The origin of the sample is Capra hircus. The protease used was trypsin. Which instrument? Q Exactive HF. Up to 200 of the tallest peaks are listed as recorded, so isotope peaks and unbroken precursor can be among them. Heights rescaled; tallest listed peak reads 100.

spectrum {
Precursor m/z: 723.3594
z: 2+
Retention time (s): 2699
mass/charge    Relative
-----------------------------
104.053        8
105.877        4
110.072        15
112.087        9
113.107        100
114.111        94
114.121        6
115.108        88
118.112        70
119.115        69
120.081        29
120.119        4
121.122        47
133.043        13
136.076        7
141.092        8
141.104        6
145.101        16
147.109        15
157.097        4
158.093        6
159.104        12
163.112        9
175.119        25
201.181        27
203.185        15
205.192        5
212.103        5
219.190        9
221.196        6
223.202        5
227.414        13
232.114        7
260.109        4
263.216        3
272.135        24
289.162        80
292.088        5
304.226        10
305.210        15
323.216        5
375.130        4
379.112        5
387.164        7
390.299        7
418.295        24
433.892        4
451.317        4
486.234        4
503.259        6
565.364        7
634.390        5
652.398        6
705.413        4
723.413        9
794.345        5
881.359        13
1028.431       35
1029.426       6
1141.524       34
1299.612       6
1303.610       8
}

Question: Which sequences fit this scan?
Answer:
#1 (itraq8)-IFSMC(cam)VDNR | 0.99

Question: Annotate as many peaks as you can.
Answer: 104.053 -> Imm-M, 112.087 -> Imm-R-17, 113.107 -> reporter, 114.111 -> reporter, 114.121 -> reporter, 115.108 -> reporter, 118.112 -> reporter, 119.115 -> reporter, 120.119 -> reporter, 121.122 -> reporter, 133.043 -> Imm-C(cam), 158.093 -> y(1)-17, 175.119 -> y(1), 272.135 -> y(2)-17, 289.162 -> y(2), 375.130 -> internal C(cam)VD, 379.112 -> internal SMC(cam), 387.164 -> y(3)-17, 390.299 -> a(1), 418.295 -> b(1), 486.234 -> y(4)-17, 503.259 -> y(4), 565.364 -> b(2), 634.390 -> b(3)-18, 652.398 -> b(3), 881.359 -> y(7), 1028.431 -> y(8), 1029.426 -> y(8) isotope

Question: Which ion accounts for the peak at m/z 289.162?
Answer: The identity of the m/z 289.162 peak is y(2): the last 2 residues (NR), charge 1+.